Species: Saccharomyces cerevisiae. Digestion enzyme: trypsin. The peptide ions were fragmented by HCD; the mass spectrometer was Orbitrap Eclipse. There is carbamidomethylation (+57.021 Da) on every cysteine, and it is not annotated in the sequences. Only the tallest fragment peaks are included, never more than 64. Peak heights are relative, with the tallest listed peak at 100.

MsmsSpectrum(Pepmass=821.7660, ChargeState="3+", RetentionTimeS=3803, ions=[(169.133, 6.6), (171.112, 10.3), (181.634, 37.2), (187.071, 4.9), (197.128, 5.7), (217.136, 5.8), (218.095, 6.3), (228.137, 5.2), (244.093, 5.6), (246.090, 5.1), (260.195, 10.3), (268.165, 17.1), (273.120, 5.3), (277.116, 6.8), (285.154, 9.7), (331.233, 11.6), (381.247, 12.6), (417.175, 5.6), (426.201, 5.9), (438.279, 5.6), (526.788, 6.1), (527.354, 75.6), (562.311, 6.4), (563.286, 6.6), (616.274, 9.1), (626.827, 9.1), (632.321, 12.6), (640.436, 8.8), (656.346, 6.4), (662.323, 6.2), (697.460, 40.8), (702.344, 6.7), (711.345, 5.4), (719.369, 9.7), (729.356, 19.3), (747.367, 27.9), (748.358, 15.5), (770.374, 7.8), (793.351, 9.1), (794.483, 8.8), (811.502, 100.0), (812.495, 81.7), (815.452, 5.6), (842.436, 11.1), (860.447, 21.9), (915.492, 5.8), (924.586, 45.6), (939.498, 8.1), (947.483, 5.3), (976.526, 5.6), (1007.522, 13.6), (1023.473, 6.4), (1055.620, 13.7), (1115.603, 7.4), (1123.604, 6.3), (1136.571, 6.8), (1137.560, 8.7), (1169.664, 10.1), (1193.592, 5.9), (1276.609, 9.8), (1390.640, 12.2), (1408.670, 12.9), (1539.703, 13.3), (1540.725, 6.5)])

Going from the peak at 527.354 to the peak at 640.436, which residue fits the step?
A difference of 113.082 is observed; it matches leucine or isoleucine (L/I), residue mass 113.084.

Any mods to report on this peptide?
None.

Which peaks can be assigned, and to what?
y2 +IK = 260.195 | y3 +A = 331.233 | y5 +PV = 527.354 | y6 +L = 640.436 | y7 +G = 697.460 | y8 +N = 811.502 | y9 +I = 924.586 | y10 +M = 1055.620 | y11 +N = 1169.664 | b2 +IG = 171.112 | b8 = 747.367 | b9 +L = 860.447 | b10 +F = 1007.522 | b11 +E = 1136.571 | b12 +G = 1193.592 | b14 +TN = 1408.670 | b15 +M = 1539.703 | y8-NH3 = 794.483 | b5-H2O = 426.201 | b8-H2O = 729.356 | b9-H2O = 842.436 | b13-H2O = 1276.609 | b14-H2O = 1390.640 | a8 = 719.369 | internal PV-CO = 169.133 | internal GE = 187.071 | internal PV = 197.128 | internal NM-CO = 218.095 | internal GEG = 244.093 | internal NM = 246.090 | internal GLP = 268.165 | internal GTN = 273.120 | internal FE = 277.116 | internal ING = 285.154 | internal LPVA = 381.247

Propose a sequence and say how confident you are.
IGEGSFGVLFEGTNMINGLPVAIK - confident

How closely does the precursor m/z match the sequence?
Calculation gives m/z 821.7699, hence an error of -4.8 ppm.